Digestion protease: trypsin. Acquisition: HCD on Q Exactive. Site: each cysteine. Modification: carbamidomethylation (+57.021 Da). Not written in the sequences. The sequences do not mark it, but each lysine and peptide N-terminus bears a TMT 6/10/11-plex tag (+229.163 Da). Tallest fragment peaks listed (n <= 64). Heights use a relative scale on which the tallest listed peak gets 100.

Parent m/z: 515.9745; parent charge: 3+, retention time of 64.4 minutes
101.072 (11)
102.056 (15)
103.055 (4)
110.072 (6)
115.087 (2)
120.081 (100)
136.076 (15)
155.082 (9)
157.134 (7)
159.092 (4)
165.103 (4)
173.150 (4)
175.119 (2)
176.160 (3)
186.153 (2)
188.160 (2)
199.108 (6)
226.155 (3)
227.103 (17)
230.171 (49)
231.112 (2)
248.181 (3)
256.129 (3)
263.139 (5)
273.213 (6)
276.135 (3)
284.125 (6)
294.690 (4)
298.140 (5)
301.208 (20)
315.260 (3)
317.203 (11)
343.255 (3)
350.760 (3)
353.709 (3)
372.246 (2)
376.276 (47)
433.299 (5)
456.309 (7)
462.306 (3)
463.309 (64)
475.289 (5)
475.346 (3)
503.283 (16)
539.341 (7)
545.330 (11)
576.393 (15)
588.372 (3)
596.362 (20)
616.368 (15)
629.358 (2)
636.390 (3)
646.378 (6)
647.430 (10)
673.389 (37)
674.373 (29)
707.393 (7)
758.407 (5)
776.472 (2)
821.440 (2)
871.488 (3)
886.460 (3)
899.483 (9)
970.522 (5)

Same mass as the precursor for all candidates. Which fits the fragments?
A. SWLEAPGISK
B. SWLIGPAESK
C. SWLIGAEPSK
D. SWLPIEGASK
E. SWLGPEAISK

E, SWLGPEAISK. Counting the matched b and y ions gives 7 for A, 5 for B, 5 for C, 5 for D and 11 for E.

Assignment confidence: confident
Interpreted peaks:
376.276  y1 +K
463.309  y2 +S
576.393  y3 +I
647.430  y4 +A
776.472  y5 +E
317.203  b1 +S
503.283  b2 +W
616.368  b3 +L
673.389  b4 +G
899.483  b6 +PE
970.522  b7 +A
475.289  a2
588.372  a3
871.488  a6
284.125  int(GPE)
298.140  int(PEA)
102.056  E immonium
159.092  W immonium
230.171  intact tag